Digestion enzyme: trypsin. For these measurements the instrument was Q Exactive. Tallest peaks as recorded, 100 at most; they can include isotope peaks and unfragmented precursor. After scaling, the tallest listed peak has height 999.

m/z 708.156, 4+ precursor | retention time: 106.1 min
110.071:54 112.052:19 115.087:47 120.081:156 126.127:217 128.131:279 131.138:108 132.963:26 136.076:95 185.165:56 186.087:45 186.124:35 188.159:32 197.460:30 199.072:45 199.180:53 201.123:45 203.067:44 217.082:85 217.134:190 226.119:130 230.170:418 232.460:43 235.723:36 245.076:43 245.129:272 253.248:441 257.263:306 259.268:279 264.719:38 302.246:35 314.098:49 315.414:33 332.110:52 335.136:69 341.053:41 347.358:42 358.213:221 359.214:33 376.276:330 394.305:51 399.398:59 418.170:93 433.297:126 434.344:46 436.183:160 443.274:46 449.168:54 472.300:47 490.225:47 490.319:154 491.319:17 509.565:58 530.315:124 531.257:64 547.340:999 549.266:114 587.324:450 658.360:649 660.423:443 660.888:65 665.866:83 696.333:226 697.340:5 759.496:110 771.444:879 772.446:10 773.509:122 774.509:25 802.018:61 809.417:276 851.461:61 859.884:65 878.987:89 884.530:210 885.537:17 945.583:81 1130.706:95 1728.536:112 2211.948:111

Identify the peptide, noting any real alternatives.
1. (+229.16)-ELDALLSDESLANVPFLILGNK(+229.16) (confident, 99%)

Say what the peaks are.
y1 (376.276), y2 (490.319), y3 (547.340), y4 (660.423), y5 (773.509), y8 (1130.706), b2 (472.300), b3 (587.324), b4 (658.360), b5 (771.444), b6 (884.530), y3-NH3 (530.315), internal AN (186.087), internal ES-H2O (199.072), internal LS (201.123), internal SD (203.067), internal ES (217.082), internal PF-CO (217.134), internal DE (245.076), internal PF (245.129), internal SDE-H2O (314.098), internal SDE (332.110), internal PFL (358.213), imm F (120.081), cleaved tag (230.170), reporter (126.127), reporter (128.131), reporter (131.138), internal PFL+i (359.214), y2+i (491.319), b5+i (772.446), y5+i (774.509), b6+i (885.537)

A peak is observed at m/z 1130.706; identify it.
m/z 1130.706: y8, the last 8 residues (PFLILGNK), charge 1+.

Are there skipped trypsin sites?
No, none.